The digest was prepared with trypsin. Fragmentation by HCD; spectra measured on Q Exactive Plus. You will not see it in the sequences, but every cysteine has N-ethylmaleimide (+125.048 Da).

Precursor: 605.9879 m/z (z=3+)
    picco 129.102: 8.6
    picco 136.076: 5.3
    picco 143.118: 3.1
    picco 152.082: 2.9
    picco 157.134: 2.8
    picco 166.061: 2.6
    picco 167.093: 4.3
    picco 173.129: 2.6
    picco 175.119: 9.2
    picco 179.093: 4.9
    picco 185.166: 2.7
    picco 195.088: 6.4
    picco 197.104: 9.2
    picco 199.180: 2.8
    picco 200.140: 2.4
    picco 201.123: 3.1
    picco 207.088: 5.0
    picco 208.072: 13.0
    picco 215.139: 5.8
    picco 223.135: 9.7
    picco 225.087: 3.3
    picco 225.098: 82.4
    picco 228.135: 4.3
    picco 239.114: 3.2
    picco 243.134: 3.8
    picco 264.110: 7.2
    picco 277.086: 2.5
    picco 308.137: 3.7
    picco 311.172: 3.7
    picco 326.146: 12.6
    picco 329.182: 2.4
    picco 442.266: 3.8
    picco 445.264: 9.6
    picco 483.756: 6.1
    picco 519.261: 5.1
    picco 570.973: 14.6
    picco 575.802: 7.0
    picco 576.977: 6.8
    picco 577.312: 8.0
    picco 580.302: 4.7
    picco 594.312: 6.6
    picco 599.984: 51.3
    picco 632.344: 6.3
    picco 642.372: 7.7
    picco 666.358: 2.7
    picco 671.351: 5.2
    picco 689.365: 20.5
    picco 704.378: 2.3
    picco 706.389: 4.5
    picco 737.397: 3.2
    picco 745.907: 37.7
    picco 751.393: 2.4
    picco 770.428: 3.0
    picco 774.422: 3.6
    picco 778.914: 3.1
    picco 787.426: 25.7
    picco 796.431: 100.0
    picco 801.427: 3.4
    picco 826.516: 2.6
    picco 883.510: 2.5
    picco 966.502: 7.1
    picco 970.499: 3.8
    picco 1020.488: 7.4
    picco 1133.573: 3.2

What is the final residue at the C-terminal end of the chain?
That is arginine (R).

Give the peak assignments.
175.119 -> y1, 445.264 -> y3, 223.135 -> y3^2+, 519.261 -> y8^2+, 575.802 -> y9^2+, 632.344 -> y10^2+, 689.365 -> y11^2+, 745.907 -> y12^2+, 796.431 -> y13^2+, 576.977 -> y14^3+, 225.098 -> b2, 326.146 -> b3, 666.358 -> b6, 1020.488 -> y8-NH3, 1133.573 -> y9-NH3, 737.397 -> y12-NH3^2+, 207.088 -> b2-H2O, 308.137 -> b3-H2O, 197.104 -> a2, 599.984 -> precursor-H2O^3+, 173.129 -> int IS-CO, 200.140 -> int LN-CO, 201.123 -> int IS, 215.139 -> int TL, 228.135 -> int LN, 239.114 -> int HT, 311.172 -> int TLN-H2O, 329.182 -> int TLN, 442.266 -> int TLNL, 136.076 -> immonium Y, 577.312 -> y14^3+ M+1

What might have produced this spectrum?
SHTLNLISYINDRNR
Confidence: 0.99
Lower-ranked matches: none in contention